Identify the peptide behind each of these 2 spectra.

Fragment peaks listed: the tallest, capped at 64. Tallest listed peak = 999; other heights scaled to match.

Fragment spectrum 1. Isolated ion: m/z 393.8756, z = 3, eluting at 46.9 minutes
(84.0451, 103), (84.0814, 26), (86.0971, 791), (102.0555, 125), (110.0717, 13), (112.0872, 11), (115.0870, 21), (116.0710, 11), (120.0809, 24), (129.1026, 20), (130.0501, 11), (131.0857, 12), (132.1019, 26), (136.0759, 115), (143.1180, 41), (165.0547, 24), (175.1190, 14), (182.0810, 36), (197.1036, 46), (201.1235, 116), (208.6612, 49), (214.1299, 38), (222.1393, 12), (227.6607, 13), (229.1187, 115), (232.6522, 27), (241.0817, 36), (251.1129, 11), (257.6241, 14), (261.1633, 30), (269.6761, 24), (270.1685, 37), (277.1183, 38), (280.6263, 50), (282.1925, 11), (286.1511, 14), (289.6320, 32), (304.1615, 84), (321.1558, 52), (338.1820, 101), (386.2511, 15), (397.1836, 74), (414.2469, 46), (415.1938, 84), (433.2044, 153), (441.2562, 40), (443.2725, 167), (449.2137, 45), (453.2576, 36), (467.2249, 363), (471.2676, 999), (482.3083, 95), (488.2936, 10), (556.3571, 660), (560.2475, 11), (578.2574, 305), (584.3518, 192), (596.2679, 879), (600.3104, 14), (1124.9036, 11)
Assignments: 182.0810 [y1 +Y], 338.1820 [y2 +R], 467.2249 [y3 +E], 596.2679 [y4 +E], 214.1299 [b2 +GR], 414.2469 [b4 +LS], 471.2676 [b5 +G], 584.3518 [b6 +I], 321.1558 [y2-NH3], 449.2137 [y3-H2O], 578.2574 [y4-H2O], 289.6320 [y4-H2O(2+)], 197.1036 [b2-NH3], 453.2576 [b5-H2O], 386.2511 [a4], 443.2725 [a5], 556.3571 [a6], 201.1235 [internal LS], 286.1511 [internal ER], 397.1836 [internal EER-H2O], 415.1938 [internal EER], 84.0451 [imm(E-H2O)], 86.0971 [imm(L/I)], 102.0555 [imm(E)], 112.0872 [imm(R-NH3)], 136.0759 [imm(Y)]
Best hit: GRLSGIEERY - 0.99
Error: +0.5 ppm; Precursor neutral mass: 1178.605 Da

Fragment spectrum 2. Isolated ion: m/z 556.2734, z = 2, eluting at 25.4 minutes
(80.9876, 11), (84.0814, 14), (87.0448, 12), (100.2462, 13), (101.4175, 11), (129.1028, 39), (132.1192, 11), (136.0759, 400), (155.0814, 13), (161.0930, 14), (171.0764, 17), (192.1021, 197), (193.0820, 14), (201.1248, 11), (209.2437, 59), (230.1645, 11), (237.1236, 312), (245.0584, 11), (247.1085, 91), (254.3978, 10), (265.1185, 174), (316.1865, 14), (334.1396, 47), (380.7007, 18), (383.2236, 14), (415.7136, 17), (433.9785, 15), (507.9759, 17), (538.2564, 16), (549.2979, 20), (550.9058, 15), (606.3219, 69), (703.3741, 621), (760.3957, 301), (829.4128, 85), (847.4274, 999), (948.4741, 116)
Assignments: 193.0820 [y2 +SS], 549.2979 [y5 +SRI], 606.3219 [y6 +G], 703.3741 [y7 +P], 760.3957 [y8 +G], 380.7007 [y8(2+)], 847.4274 [y9 +S], 948.4741 [y10 +T], 265.1185 [b2 +YT], 829.4128 [y9-H2O], 247.1085 [b2-H2O], 334.1396 [b3-H2O], 237.1236 [a2], 155.0814 [internal GP], 201.1248 [internal IS], 136.0759 [imm(Y)]
Best hit: YTSGPGSRISS - 0.99
Error: +1.5 ppm; Precursor neutral mass: 1110.532 Da

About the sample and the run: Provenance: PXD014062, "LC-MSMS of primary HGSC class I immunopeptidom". Sample organism: Homo sapiens. The sample: material: ovarian tumor tissue; clinical group: high-grade serous ovarian carcinoma; extract: MHC class I immunoprecipitated peptides (W6/32). The peptides went into the measurement without being digested by a protease. Acquired on Q Exactive HF.